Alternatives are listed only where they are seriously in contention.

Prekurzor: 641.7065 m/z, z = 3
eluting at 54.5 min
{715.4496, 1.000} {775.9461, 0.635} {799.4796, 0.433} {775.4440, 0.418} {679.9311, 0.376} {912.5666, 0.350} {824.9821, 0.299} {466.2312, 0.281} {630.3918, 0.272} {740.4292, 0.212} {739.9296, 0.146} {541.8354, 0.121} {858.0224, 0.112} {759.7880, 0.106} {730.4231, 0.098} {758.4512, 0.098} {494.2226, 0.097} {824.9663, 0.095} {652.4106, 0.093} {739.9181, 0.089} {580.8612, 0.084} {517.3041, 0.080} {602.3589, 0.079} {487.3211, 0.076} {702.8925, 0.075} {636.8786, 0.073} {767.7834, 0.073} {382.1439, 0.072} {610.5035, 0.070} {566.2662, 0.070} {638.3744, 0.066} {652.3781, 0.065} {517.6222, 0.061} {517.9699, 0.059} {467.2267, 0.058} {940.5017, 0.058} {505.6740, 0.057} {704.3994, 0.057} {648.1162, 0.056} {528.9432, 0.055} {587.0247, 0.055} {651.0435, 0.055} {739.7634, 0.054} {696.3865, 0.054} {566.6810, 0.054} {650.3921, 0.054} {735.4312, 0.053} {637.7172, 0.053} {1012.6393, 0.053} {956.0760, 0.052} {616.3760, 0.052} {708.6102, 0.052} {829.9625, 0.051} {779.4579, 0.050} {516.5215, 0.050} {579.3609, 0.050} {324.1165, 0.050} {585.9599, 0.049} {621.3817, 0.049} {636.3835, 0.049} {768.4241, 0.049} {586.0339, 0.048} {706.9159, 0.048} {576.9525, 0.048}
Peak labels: 602.3589 = y5, 580.8612 = y10^2+, 630.3918 = y11^2+ +V, 679.9311 = y12^2+ +V, 715.4496 = y13^2+ +A, 858.0224 = y16^2+ +DGI, 324.1165 = b3 +[Gln->pyro-Glu]-QPD, 494.2226 = b5 +GI, 621.3817 = y11-H2O^2+, 652.3781 = b13-H2O^2+, 466.2312 = a5
Best candidate: [Gln->pyro-Glu]-QPDGIAVVGIFLKIGREK
Probability: 0.90
Calculated monoisotopic mass: 1922.0989 Da; Mass error: -0.7 ppm; Matched intensity: 31%; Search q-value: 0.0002; Protein's organism: Mus musculus; Residues whose order the peaks leave open: Q1-P2, G4-I5, G9-K13, I14-K18

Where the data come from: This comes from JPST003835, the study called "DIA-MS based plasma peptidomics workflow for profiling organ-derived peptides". The specimen is from Mus musculus. The experiment did not involve protease digestion of the sample. Tandem mass spectra were obtained on timsTOF HT.